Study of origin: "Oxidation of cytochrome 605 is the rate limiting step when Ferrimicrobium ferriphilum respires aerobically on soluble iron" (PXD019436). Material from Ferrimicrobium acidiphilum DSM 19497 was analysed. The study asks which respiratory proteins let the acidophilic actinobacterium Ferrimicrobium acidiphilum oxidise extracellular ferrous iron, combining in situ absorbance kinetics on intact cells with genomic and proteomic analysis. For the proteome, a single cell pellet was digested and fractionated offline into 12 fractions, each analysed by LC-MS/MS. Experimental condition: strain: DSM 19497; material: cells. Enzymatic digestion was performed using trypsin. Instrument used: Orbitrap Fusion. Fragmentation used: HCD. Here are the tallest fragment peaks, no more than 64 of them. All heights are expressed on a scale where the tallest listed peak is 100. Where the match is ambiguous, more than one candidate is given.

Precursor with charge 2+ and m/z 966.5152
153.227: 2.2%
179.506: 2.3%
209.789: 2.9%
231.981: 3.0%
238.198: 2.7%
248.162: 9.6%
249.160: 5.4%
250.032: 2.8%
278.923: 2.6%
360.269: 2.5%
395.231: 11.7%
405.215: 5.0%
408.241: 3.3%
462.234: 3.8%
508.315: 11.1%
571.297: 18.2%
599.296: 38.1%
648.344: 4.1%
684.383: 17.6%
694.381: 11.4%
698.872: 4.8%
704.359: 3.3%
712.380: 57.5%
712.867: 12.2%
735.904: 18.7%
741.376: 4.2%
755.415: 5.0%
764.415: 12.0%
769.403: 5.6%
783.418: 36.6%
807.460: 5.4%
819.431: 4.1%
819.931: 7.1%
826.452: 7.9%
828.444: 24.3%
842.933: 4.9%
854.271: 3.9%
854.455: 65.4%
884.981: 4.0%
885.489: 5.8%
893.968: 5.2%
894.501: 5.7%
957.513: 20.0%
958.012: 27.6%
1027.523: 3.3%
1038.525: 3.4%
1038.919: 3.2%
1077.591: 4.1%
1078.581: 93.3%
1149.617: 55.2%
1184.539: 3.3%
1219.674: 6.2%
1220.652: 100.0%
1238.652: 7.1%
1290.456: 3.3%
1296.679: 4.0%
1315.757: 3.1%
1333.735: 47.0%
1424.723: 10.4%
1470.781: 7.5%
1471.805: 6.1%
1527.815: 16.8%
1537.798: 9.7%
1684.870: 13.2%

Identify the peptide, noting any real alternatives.
YLQGHIAAPSSLGQ(+0.98)LFTK
Confidence: 0.98

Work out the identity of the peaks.
248.162 [y2] | 249.160 [a2] | 395.231 [y3] | 405.215 [b3] | 462.234 [b4] | 508.315 [y4] | 571.297 [a5] | 599.296 [b5] | 648.344 [b13++] | 684.383 [a6] | 694.381 [y6] | 704.359 [b14-NH3++] | 712.380 [b6] | 712.867 [b14++] | 735.904 [y14++] | 755.415 [y15-H2O++] | 764.415 [y15++] | 769.403 [b15++] | 783.418 [b7] | 807.460 [y7] | 819.431 [y16-H2O++] | 819.931 [y16-NH3++] | 828.444 [y16++] | 842.933 [b16++] | 854.455 [b8] | 884.981 [y17++] | 885.489 [y17++ iso1] | 894.501 [y8] | 957.513 [precursor-H2O++] | 958.012 [precursor-NH3++] | 1038.525 [b10] | 1078.581 [y10] | 1149.617 [y11] | 1220.652 [y12] | 1238.652 [b12] | 1333.735 [y13] | 1424.723 [b14] | 1470.781 [y14] | 1527.815 [y15] | 1537.798 [b15] | 1684.870 [b16]

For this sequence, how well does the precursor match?
Calc. m/z 966.5149, error +0.3 ppm.

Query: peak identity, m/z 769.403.
It is b15++ at m/z 769.403: the first 15 residues (YLQGHIAAPSSLGQL), charge 2+.

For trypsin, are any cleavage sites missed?
No site was missed.

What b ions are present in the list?
b3, b4, b5, b6, b7, b8, b10, b12, b13, b14, b15 and b16.